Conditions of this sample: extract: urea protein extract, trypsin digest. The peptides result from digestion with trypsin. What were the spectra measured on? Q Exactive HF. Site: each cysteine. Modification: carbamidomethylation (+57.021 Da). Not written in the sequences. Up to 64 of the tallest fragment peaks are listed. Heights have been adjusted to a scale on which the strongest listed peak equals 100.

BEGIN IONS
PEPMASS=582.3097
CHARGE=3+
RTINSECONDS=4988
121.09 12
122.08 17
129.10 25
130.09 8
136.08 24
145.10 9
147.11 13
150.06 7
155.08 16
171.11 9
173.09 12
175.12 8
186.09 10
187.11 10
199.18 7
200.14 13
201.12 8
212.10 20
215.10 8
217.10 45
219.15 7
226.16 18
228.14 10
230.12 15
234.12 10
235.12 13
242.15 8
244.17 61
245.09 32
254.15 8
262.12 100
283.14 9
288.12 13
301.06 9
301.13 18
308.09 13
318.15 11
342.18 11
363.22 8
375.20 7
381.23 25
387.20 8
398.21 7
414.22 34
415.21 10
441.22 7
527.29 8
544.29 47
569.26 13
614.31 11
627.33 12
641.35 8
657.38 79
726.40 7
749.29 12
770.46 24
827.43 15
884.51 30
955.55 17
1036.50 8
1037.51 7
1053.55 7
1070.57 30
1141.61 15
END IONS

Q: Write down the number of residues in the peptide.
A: 16 residues.

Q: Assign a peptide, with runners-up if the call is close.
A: FNLGATADANIIYHPK - 0.99

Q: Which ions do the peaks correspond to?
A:
y1 147.11
y2 244.17
y3 381.23
y4 544.29
y5 657.38
y6 770.46
y7 884.51
y8 955.55
y9 1070.57
y10 1141.61
b2 262.12
b3 375.20
y1-H2O 129.10
y1-NH3 130.09
y2-H2O 226.16
y3-H2O 363.22
y9-NH3 1053.55
b2-NH3 245.09
b4-H2O 414.22
a2 234.12
int(AT-CO) 145.10
int(AT-H2O) 155.08
int(LG) 171.11
int(AT) 173.09
int(AN) 186.09
int(NL-CO) 200.14
int(GAT-H2O) 212.10
int(NL) 228.14
int(GAT) 230.12
int(HP) 235.12
int(LGA) 242.15
int(TAD) 288.12
int(YH) 301.13
immonium Y 136.08